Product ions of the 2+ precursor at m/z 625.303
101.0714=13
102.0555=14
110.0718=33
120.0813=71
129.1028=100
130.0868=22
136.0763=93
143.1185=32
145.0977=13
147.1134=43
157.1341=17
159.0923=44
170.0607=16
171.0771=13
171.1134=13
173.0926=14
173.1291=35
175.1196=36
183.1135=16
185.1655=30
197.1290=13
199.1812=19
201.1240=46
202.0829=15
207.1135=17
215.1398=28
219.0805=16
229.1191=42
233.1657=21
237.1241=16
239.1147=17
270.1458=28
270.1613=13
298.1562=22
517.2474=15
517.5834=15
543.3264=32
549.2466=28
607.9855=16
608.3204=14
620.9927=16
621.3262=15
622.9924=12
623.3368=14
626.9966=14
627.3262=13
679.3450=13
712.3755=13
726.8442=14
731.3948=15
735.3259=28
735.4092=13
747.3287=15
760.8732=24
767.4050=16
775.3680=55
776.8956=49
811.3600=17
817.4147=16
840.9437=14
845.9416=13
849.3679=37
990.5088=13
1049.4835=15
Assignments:
ion	m/z
b2	201.12
immonium W	159.09
y7	849.37
y1	175.12
a2	173.13
b3-H2O	270.15
y5	549.25
y6	735.33
b2-H2O	183.11
y9	1049.48
Best hit: LSSLNWDMAGR 0.99
Modifications: none
Chemical formula: C53H84N16O17S
Explained intensity: 20%
Backbone bonds with an ion: 5 of 10
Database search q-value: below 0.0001
Observed mass: 1248.591 Da

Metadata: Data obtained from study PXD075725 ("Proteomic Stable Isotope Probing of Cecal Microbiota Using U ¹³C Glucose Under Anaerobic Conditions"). Proteins extracted from anaerobic cultures, FASP trypsin digestion (30 kDa filters), desalted; 1 µg peptides on XSelect CSH C18 nanoLC, 90 min gradient, Orbitrap Fusion DDA, HCD MS2 at 30,000 resolution, 5 m/z isolation window. The sample: organism: mouse cecal microbiota; treatment: 100% U-13C glucose labelling; medium: deoxygenated M9 medium with 0.3 g/L sodium thioglycolate; setting: anaerobic incubation. The proteins were cleaved with trypsin. The spectra come from Orbitrap Fusion Lumos, and fragmentation was by HCD.